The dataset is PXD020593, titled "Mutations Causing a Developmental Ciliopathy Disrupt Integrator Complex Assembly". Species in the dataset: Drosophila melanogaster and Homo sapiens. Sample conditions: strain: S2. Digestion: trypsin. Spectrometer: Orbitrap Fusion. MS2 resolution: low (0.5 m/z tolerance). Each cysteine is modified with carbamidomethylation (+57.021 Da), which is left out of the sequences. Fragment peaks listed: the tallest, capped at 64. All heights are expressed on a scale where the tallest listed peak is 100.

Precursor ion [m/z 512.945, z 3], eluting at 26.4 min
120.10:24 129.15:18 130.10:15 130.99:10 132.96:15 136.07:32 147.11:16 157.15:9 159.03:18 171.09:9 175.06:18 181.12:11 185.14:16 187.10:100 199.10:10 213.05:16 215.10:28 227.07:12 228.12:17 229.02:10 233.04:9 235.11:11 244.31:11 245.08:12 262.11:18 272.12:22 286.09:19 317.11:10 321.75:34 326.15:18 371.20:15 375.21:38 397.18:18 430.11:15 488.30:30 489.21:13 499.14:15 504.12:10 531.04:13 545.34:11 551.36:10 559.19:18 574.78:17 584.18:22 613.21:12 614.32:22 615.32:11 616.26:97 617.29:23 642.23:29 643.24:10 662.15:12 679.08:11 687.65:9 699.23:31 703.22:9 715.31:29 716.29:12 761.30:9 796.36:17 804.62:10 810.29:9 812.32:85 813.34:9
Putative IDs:
1. SALVQYCVGAIISR [99%]
Chemical formula: C67H113N19O20S
Theoretical neutral mass: 1535.8130 Da
Matched intensity: 30%
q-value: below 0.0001
Organism: Drosophila melanogaster
Measured neutral mass: 1535.813 Da
Residues the ladder does not order: S1-A2, Q5-C7, G9-A10
Peaks accounted for: 175.06 -> y1 +R, 262.11 -> y2 +S, 375.21 -> y3 +I, 488.30 -> y4 +I, 616.26 -> y6 +GA, 715.31 -> y7 +V, 159.03 -> b2 +SA, 272.12 -> b3 +L, 371.20 -> b4 +V, 245.08 -> y2-NH3 or y4²⁺, 136.07 -> imm. Y, 489.21 -> y4 M+1, 617.29 -> y6 M+1, 716.29 -> y7 M+1